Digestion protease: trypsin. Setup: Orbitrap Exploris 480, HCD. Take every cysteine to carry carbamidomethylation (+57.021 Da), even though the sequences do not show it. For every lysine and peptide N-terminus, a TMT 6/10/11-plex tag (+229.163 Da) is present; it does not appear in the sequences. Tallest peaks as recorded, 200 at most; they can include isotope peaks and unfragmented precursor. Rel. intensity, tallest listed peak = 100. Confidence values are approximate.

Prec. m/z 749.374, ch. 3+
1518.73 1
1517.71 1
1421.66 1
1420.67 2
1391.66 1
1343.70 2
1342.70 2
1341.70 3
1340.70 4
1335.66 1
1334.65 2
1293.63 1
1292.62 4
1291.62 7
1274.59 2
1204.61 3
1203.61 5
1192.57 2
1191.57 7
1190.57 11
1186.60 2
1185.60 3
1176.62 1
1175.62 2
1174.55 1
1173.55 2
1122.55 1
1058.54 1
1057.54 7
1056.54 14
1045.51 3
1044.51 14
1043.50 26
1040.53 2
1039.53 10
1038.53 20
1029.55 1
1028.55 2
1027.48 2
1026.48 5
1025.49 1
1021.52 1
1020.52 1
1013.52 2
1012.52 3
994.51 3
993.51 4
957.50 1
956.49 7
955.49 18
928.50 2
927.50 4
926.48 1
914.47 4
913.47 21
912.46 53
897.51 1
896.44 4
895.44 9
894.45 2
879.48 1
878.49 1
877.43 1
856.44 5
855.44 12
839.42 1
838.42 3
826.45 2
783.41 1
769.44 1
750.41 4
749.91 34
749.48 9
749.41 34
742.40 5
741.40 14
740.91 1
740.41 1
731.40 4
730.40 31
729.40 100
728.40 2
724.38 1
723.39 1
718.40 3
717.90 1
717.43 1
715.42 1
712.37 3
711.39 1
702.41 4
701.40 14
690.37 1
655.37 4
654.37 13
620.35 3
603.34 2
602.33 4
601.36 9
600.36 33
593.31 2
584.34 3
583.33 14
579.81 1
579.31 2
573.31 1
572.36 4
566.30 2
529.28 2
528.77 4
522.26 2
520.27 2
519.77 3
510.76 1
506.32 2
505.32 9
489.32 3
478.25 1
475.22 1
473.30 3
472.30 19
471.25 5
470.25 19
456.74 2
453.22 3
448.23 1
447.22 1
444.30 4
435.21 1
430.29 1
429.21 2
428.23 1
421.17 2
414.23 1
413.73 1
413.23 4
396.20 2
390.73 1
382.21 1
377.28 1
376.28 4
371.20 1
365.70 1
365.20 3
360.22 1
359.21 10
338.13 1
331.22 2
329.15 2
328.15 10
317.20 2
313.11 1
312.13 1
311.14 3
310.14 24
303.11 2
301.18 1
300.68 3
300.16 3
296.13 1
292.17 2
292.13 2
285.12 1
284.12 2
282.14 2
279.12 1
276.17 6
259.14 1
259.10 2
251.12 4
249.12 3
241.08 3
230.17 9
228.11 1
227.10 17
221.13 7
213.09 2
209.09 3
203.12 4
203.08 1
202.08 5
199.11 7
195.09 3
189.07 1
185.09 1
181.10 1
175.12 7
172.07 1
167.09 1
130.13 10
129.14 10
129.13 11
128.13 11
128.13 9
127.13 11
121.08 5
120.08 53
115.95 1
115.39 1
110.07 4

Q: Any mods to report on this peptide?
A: No, there is none to report.

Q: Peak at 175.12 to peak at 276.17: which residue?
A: The peaks are 101.05 apart, matching threonine (T) with residue mass 101.05.

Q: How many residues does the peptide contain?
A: Number of residues: 18.

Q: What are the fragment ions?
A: 175.12 = y1 +R, 276.17 = y2 +T, 413.23 = y3 +H, 470.25 = y4 +G, 583.33 = y5 +I, 292.17 = y5²⁺, 654.37 = y6 +A, 741.40 = y7 +S, 371.20 = y7²⁺, 855.44 = y8 +N, 428.23 = y8²⁺, 912.46 = y9 +G, 456.74 = y9²⁺, 1043.50 = y10 +M, 522.26 = y10²⁺, 1190.57 = y11 +F, 1291.62 = y12 +T, 1420.67 = y13 +E, 1517.71 = y14 +P, 359.21 = b1 +E, 472.30 = b2 +I, 600.36 = b3 +Q, 729.40 = b4 +E, 826.45 = b5 +P, 955.49 = b6 +E, 1056.54 = b7 +T, 1203.61 = b8 +F, 1334.65 = b9 +M, 1391.66 = b10 +G, 259.14 = y2-NH3, 396.20 = y3-NH3, 453.22 = y4-NH3, 566.30 = y5-NH3, 723.39 = y7-H2O, 724.38 = y7-NH3, 838.42 = y8-NH3, 894.45 = y9-H2O, 895.44 = y9-NH3, 448.23 = y9-NH3²⁺, 1025.49 = y10-H2O, 1026.48 = y10-NH3, 1173.55 = y11-NH3, 1274.59 = y12-NH3, 711.39 = b4-H2O, 712.37 = b4-NH3, 1038.53 = b7-H2O, 1185.60 = b8-H2O, 331.22 = a1, 444.30 = a2, 572.36 = a3, 701.40 = a4, 927.50 = a6, 1028.55 = a7, 1175.62 = a8, 167.09 = int GH-CO, 172.07 = int GN, 189.07 = int MG, 195.09 = int GH, 199.11 = int EP-CO, 209.09 = int EP-H2O, 221.13 = int TF-CO, 227.10 = int EP, 249.12 = int TF, 251.12 = int FM-CO, 259.10 = int GNS, 279.12 = int FM, 296.13 = int GHT, 303.11 = int MGN, 310.14 = int PET-H2O, 328.15 = int PET, 475.22 = int PETF, 110.07 = Imm-H, 120.08 = Imm-F, 230.17 = whole tag, 127.13 = reporter ion, 128.13 = reporter ion, 128.13 = reporter ion, 129.13 = reporter ion, 129.14 = reporter ion, 130.13 = reporter ion, 121.08 = Imm-F+i, 228.11 = int EP+i, 311.14 = int PET-H2O+i, 329.15 = int PET+i, 360.22 = b1+i, 414.23 = y3+i, 471.25 = y4+i, 473.30 = b2+i, 584.34 = y5+i, 601.36 = b3+i, 655.37 = y6+i, 702.41 = a4+i, 730.40 = b4+i, 731.40 = b4+2i, 742.40 = y7+i, 839.42 = y8-NH3+i, 856.44 = y8+i, 896.44 = y9-NH3+i, 913.47 = y9+i, 914.47 = y9+2i, 928.50 = a6+i, 956.49 = b6+i, 957.50 = b6+2i, 1027.48 = y10-NH3+i, 1029.55 = a7+i, 1039.53 = b7-H2O+i, 1040.53 = b7-H2O+2i, 1044.51 = y10+i, 1045.51 = y10+2i, 1057.54 = b7+i, 1058.54 = b7+2i, 1174.55 = y11-NH3+i, 1176.62 = a8+i, 1186.60 = b8-H2O+i, 1191.57 = y11+i, 1192.57 = y11+2i, 1204.61 = b8+i, 1292.62 = y12+i, 1293.63 = y12+2i, 1335.66 = b9+i, 1421.66 = y13+i, 1518.73 = y14+i

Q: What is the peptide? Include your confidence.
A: EIQEPETFMGNSAIGHTR (firm, 99%)

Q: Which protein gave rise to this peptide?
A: Amidophosphoribosyltransferase (purF, A0A0N0ZXU1, Chryseobacterium indologenes), residues 97 to 114.

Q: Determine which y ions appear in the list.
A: y1, y2, y3, y4, y5, y6, y7, y8, y9, y10, y11, y12, y13 and y14.